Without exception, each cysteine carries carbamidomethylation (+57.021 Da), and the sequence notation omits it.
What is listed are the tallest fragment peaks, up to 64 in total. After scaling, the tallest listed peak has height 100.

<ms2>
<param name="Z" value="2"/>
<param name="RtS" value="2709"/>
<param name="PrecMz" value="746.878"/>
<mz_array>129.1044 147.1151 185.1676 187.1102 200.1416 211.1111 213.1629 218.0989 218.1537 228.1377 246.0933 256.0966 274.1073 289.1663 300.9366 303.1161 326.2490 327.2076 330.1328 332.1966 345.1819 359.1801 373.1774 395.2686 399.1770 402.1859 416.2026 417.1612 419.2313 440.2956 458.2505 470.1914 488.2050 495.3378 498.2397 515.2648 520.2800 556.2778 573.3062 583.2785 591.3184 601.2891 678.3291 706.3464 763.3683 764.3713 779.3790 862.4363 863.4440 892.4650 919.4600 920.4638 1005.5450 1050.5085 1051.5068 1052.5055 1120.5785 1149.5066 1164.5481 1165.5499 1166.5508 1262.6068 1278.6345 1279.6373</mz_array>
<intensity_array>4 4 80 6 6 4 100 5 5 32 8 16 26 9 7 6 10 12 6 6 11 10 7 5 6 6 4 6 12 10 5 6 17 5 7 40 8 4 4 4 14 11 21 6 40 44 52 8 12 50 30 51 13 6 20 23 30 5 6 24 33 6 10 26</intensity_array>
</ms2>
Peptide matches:
1. ASDVDIITYPENR 99%
Modified residues: none
Monoisotopic mass: 1491.7205 Da
Share of listed intensity explained: 30%
Bonds covered: 8 of 12
Neutral mass: 1491.741 Da
Matched peaks: b(3)-H2O 256.0966, b(3) 274.1073, y(2) 289.1663, internal DVD 330.1328, a(4) 345.1819, b(4) 373.1774, b(5)-H2O 470.1914, b(5) 488.2050, y(4)-NH3 498.2397, y(4) 515.2648, b(6)-H2O 583.2785, b(6) 601.2891, y(5) 678.3291, y(6) 779.3790, y(7) 892.4650, y(8) 1005.5450, y(9) 1120.5785
Probably mixed in: IVINMGVGDATSNAK, 2+, precursor 745.40. Ions: y(1) 147.1151, b(2) 213.1629, y(2) 218.1537, b(3) 326.2490, y(3) 332.1966, y(4) 419.2313, b(4) 440.2956, y(5) 520.2800, y(6) 591.3184, y(7) 706.3464, y(8) 763.3683, y(9) 862.4363, y(10) 919.4600, y(11) 1050.5085, y(12) 1164.5481

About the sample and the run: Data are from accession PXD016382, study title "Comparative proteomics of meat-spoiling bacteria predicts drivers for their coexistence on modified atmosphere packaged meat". Sample details: material: bacterial cells; medium: meat simulation medium; time: exponential growth phase. Peptides were produced with trypsin as the protease. These are HCD spectra acquired on Q Exactive HF-X.